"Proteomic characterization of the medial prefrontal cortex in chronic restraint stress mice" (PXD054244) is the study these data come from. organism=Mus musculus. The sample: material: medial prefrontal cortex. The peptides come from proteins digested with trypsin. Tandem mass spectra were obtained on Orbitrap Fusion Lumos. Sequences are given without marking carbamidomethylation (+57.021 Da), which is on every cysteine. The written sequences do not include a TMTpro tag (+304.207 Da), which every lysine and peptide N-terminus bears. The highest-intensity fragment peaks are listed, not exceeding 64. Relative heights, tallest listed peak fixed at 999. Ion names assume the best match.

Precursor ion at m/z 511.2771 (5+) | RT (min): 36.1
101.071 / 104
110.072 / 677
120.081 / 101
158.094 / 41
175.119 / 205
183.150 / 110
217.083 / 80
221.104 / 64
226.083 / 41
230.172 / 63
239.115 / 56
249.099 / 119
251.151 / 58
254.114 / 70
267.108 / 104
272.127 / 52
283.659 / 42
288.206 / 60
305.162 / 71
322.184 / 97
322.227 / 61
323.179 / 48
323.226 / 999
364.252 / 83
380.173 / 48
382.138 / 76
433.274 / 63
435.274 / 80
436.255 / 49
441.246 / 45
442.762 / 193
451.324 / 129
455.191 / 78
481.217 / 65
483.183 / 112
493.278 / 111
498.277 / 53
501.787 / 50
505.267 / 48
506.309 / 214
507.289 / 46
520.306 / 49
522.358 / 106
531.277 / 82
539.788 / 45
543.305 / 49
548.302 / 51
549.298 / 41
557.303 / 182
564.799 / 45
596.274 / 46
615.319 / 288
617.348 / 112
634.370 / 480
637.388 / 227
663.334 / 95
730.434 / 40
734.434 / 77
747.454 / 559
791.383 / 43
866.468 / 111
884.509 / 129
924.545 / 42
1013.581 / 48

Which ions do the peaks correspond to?
y1 +R	175.119
y2 +F	322.184
y3 +L	435.274
y4 +A	506.309
y5 +Q	634.370
y6 +L	747.454
y7 +H	884.509
y7(2+)	442.762
y8(2+) +E	507.289
y9(2+) +D	564.799
y10(2+) +T	615.319
b6(2+)	493.278
b7(2+) +Q	557.303
y1-NH3	158.094
y2-NH3	305.162
y5-NH3	617.348
y6-NH3	730.434
y8-H2O(2+)	498.277
b5-NH3(2+)	441.246
b7-H2O(2+)	548.302
TD internal	217.083
HT-H2O internal	221.104
HT internal	239.115
EH-H2O internal	249.099
HL internal	251.151
EH internal	267.108
DEH internal	382.138
TDEH internal	483.183
imm Q	101.071
imm H	110.072
imm F	120.081

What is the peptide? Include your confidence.
NQHTLSQPLTDEHLQALFR, probability 0.98

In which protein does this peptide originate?
EPM2A-interacting protein 1 (Epm2aip1, Q8VEH5), residues 568 to 586.

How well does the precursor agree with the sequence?
Referenced to the computed m/z of 511.2766, the error is +0.9 ppm.

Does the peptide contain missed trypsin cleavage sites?
Zero.

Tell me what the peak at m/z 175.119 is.
The peak at m/z 175.119 is assigned to y1, which represents the last residue (R), charge 1+.